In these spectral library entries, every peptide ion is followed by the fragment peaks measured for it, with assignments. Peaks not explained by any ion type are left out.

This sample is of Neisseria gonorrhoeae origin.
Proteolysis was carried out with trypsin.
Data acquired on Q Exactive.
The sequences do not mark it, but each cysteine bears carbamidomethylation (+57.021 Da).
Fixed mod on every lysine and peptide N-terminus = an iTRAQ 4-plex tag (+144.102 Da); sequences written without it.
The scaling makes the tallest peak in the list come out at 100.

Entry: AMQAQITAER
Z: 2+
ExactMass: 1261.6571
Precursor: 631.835
moz: [1262.668, 1047.526, 916.485, 899.460, 788.425, 717.387, 674.341, 589.332, 546.284, 475.247, 447.251, 347.187, 331.143, 216.147, 188.152, 175.119, 145.109]
h: [100, 57, 30, 7, 38, 15, 20, 13, 17, 28, 8, 10, 8, 25, 19, 23, 17]
ion: ["precursor", "y9", "y8", "y8-NH3", "y7", "y6", "b5", "y5", "b4", "b3", "a3", "b2", "internal-MQA", "b1", "a1", "y1", "whole tag"]
Confidence: almost certain, 99%

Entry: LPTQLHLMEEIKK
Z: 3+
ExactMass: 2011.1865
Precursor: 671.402
moz: [1755.012, 1428.846, 1315.761, 1178.707, 1065.623, 934.577, 805.539, 697.436, 676.492, 584.354, 577.309, 563.413, 440.252, 327.166, 309.156, 291.215, 258.194, 230.199, 145.109, 110.072]
h: [100, 16, 62, 75, 78, 41, 17, 37, 23, 28, 17, 43, 15, 29, 20, 57, 20, 22, 65, 43]
ion: ["y12", "y9", "y8", "y7", "y6", "y5", "y4", "b5", "y3", "b4", "internal-PTQLH", "y2", "internal-PTQL", "internal-PTQ", "internal-PTQ-H2O", "y1", "b1", "a1", "whole tag", "immonium H"]
Confidence: almost certain, 99%